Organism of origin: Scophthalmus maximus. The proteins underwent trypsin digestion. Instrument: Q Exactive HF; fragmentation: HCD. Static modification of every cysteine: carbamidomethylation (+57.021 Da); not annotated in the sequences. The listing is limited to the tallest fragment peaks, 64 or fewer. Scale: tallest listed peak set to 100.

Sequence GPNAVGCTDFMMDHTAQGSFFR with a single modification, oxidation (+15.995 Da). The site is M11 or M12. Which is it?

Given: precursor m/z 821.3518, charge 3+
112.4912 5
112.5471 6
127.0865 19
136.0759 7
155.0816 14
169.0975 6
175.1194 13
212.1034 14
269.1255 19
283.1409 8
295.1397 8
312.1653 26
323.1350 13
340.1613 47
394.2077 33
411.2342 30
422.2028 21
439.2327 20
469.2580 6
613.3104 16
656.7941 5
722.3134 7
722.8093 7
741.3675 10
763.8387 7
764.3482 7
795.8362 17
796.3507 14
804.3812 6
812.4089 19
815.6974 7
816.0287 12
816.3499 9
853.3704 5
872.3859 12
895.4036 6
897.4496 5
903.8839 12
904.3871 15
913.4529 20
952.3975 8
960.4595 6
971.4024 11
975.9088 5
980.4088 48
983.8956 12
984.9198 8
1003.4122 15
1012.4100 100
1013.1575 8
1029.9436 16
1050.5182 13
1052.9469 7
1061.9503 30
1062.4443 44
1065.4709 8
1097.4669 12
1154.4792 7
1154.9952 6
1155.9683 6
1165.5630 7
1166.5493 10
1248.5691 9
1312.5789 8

The position is M12, as in GPNAVGCTDFMM(+15.99)DHTAQGSFFR. M12, not M11, is consistent with y(11)++ at 656.7941 and y(11)+ at 1312.5789.

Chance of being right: 0.98
Fragment ions: y(1)+ 175.12 | y(3)+ 469.26 | y(5)+ 613.31 | y(6)+ 741.37 | y(7)+ 812.41 | y(8)+ 913.45 | y(9)+ 1050.52 | y(11)+ 1312.58 | y(11)++ 656.79 | y(12)++ 722.31 | y(13)++ 795.84 | y(14)++ 853.37 | y(15)++ 903.88 | y(16)++ 983.90 | y(17)++ 1012.41 | y(18)++ 1061.95 | y(19)++ 1097.47 | y(20)++ 1154.48 | b(2)+ 155.08 | b(3)+ 269.13 | b(4)+ 340.16 | b(5)+ 439.23 | y(17)-CH4SO++ 980.41 | y(17)-H2O++ 1003.41 | y(18)-CH4SO++ 1029.94 | y(18)-H2O++ 1052.95 | y(19)-CH4SO++ 1065.47 | b(4)-NH3+ 323.14 | b(5)-NH3+ 422.20 | a(2)+ 127.09 | a(4)+ 312.17 | a(5)+ 411.23 | int. PN 212.10 | int. PNA 283.14 | y(12)++ M+1 722.81 | y(15)++ M+1 904.39 | y(18)++ M+1 1062.44